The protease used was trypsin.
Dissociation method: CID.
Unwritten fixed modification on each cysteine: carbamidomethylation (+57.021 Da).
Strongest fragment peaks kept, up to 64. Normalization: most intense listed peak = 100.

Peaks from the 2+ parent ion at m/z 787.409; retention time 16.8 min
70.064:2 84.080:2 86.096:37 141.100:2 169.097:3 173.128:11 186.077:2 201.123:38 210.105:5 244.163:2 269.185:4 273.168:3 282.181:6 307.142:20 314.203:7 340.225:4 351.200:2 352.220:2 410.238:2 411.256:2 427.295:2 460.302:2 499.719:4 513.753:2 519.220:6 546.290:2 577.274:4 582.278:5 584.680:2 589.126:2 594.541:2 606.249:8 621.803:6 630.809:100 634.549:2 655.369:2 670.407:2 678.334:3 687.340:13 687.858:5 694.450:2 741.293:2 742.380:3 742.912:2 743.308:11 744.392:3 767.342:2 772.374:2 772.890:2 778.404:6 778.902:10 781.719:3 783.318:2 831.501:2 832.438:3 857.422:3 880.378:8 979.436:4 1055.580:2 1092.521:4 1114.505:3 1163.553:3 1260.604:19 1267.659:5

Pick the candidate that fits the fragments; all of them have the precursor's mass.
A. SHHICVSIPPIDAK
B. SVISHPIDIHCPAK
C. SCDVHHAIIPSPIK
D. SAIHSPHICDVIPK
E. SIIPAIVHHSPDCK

Candidate E.

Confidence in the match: secure, 99%
Assigned peaks: imm. P = 70.06, imm. K-NH3 = 84.08, imm. L/I = 86.10, int. PA-CO = 141.10, int. PA = 169.10, a2 = 173.13, b2 = 201.12, int. IPA = 282.18, y2 = 307.14, b3 = 314.20, b4 = 411.26, y4 = 519.22, y10++ = 582.28, y5 = 606.25, y11-H2O++ = 621.80, y11++ = 630.81, y12-H2O++ = 678.33, y12++ = 687.34, b7 = 694.45, y6 = 743.31, prec-H2O++ = 778.40, prec-NH3++ = 778.90, b8 = 831.50, y7 = 880.38, y8 = 979.44, b10 = 1055.58, y9 = 1092.52, y10 = 1163.55, y11 = 1260.60, b12 = 1267.66